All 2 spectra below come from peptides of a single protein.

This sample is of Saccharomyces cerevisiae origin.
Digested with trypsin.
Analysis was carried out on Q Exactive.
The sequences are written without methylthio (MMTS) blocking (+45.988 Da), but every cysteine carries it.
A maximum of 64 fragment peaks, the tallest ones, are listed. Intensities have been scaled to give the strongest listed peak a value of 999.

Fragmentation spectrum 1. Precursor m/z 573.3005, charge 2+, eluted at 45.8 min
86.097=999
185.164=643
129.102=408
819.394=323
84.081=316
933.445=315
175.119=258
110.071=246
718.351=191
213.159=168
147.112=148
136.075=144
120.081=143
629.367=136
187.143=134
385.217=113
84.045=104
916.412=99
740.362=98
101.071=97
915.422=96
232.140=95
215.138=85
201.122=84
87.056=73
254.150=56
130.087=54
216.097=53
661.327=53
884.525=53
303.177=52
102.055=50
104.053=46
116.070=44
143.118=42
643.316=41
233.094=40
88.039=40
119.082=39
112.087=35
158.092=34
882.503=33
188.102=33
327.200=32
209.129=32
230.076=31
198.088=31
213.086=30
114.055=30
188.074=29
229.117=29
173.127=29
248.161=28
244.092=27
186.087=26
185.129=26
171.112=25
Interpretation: LVNTGFEHTK
ID confidence: near certain, 99%
Matched peaks: 84.045 imm. E-H2O, 84.081 imm. K-NH3, 86.097 imm. L/I, 87.056 imm. N, 102.055 imm. E, 110.071 imm. H, 120.081 imm. F, 129.102 y1-H2O, 130.087 y1-NH3, 147.112 y1, 185.164 a2, 188.102 NT-CO internal, 198.088 NT-H2O internal, 213.159 b2, 216.097 NT internal, 248.161 y2, 327.200 b3, 385.217 y3, 643.316 y5-H2O, 661.327 y5, 718.351 y6, 819.394 y7, 915.422 y8-H2O, 916.412 y8-NH3, 933.445 y8

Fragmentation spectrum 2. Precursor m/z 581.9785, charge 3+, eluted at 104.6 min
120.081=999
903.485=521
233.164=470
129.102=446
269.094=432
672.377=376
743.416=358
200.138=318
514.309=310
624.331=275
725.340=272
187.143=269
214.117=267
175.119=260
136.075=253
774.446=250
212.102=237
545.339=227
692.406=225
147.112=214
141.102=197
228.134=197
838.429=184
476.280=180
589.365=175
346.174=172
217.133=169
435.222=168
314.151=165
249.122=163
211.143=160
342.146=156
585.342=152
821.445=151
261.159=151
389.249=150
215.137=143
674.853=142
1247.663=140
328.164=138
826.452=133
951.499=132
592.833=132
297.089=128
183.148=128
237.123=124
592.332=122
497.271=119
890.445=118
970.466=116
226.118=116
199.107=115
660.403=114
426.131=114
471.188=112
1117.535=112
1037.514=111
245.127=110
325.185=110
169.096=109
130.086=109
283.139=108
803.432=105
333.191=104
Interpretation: APNLTPLFM(+15.99)ASAPNKR
ID confidence: near certain, 99%
Matched peaks: 120.081 imm. F, 141.102 a2, 169.096 b2, 175.119 y1, 283.139 b3, 325.185 PNL internal, 497.271 b5, 514.309 y4, 585.342 y5, 592.332 y11-CH4SO++, 592.833 y11-CH4SO++ M+1, 624.331 y11++, 672.377 y6, 674.853 y12++, 743.416 y7, 826.452 y8-CH4SO, 890.445 y8, 1037.514 y9, 1247.663 y11

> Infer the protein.
Biotin--protein ligase (BPL1, P48445).

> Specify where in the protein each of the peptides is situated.
APNLTPLFMASAPNKR (270-285), LVNTGFEHTK (508-517).

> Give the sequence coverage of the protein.
covered=26; length=690 residues; coverage=4%